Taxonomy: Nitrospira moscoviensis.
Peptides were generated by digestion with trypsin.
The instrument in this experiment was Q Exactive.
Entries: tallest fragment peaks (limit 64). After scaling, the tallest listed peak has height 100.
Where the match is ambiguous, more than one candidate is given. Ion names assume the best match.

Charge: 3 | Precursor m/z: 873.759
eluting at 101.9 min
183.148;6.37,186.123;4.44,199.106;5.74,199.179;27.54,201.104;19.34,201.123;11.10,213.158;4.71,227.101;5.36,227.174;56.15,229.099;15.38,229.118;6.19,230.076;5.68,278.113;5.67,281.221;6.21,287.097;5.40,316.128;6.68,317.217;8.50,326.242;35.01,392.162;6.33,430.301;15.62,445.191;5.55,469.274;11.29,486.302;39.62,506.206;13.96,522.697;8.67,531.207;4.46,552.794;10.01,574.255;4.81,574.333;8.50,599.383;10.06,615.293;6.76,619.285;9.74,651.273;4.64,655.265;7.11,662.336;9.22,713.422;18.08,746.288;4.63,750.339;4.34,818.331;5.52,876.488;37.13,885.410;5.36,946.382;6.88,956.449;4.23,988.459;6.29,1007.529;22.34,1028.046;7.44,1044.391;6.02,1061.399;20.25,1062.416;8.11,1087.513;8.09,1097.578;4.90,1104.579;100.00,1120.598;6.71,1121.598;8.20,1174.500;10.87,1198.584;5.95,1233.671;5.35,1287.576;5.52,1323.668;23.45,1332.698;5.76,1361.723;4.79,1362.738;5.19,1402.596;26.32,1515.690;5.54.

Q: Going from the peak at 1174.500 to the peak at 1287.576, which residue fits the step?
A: Spacing 113.076 -> leucine or isoleucine (L/I), residue mass 113.084.

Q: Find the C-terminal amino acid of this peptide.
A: R (arginine).

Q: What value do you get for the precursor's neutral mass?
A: Take the m/z, subtract 1.00728, multiply what remains by 3, and you get 2618.255 Da.

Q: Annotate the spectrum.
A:
- y4, 486.302
- y5, 599.383
- y6, 713.422
- y7, 876.488
- y8, 1007.529
- y9, 1104.579
- y9^2+, 552.794
- y11, 1332.698
- b2, 316.128
- b5, 655.265
- b6, 818.331
- b7, 946.382
- b8, 1061.399
- b8^2+, 531.207
- b9, 1174.500
- b10, 1287.576
- b11, 1402.596
- b12, 1515.690
- y3-18^2+, 186.123
- y4-17, 469.274
- b8-17, 1044.391
- b8-17^2+, 522.697
- int. PT, 199.106
- int. LL-28, 199.179
- int. PM-28, 201.104
- int. DL-28, 201.123
- int. LL, 227.174
- int. PM, 229.099
- int. DL, 229.118
- int. YN, 278.113
- int. PMY, 392.162
- int. PMYN, 506.206
- int. PMYNI, 619.285

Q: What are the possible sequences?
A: WEMAHYQDLLDIPMYNIPTIR
How sure: confident, 99%
Next best: none found

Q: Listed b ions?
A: b2, b5, b6, b7, b8, b9, b10, b11 and b12.

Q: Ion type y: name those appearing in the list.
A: y4, y5, y6, y7, y8, y9 and y11.

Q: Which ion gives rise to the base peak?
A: m/z: 1104.579 | Ion: y9 | Description: the last 9 residues (PMYNIPTIR), charge 1+

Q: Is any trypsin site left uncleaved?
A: Zero missed sites.